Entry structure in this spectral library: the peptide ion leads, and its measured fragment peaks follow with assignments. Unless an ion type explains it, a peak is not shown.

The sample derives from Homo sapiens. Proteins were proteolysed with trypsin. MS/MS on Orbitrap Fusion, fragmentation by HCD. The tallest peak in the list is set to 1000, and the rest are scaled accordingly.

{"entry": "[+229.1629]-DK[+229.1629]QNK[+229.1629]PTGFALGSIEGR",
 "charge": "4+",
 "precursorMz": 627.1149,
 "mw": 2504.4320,
 "mzs": [158.092, 175.119, 230.170, 232.140, 345.197, 361.183, 434.607, 519.650, 561.300, 568.672, 592.350, 618.314, 622.616, 630.047, 649.051, 678.059, 731.402, 802.441, 852.508, 888.021, 1204.631],
 "intensities": [225, 301, 1000, 795, 200, 142, 199, 308, 160, 484, 572, 703, 150, 230, 210, 158, 336, 291, 184, 209, 505],
 "ann": ["y1-NH3", "y1", "whole tag", "y2", "b1", "y3", "b5^3", "b8^3", "y5", "b9^3", "b10^3", "y6", "precursor-H2O^4", "b11^3", "b12^3", "b13^3", "y7", "y8", "b9^2", "b10^2", "y12"]}
How sure: 0.99

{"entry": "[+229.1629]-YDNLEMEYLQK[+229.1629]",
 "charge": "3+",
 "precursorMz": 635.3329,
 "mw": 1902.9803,
 "mzs": [136.075, 230.170, 233.096, 242.149, 244.158, 261.090, 376.275, 393.235, 486.323, 487.307, 504.333, 508.260, 594.309, 605.272, 617.417, 622.303, 707.389, 735.387, 780.479, 836.436, 864.429, 909.523, 967.477, 995.469, 1040.570, 1096.513, 1124.514, 1287.573],
 "intensities": [1000, 369, 87, 33, 65, 132, 655, 99, 74, 313, 858, 220, 46, 29, 396, 594, 180, 419, 197, 152, 981, 82, 55, 278, 41, 99, 385, 29],
 "ann": ["Y immonium", "whole tag", "int. EM-CO", "int. LQ", "y2-NH3^2", "int. EM", "y1", "b1", "y2-H2O", "y2-NH3", "y2", "b2", "a3", "b3-NH3", "y3", "b3", "a4", "b4", "y4", "a5", "b5", "y5", "a6", "b6", "y6", "a7", "b7", "b8"]}
How sure: 0.99

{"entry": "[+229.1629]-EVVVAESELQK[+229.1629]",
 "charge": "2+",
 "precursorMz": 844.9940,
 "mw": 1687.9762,
 "mzs": [230.169, 331.216, 359.211, 376.274, 458.282, 557.349, 656.413, 727.457, 833.493, 856.492, 1033.569],
 "intensities": [1000, 108, 275, 295, 186, 242, 182, 95, 86, 92, 118],
 "ann": ["whole tag", "a1", "b1", "y1", "b2", "b3", "b4", "b5", "y5", "b6", "y7"]}
How sure: 0.99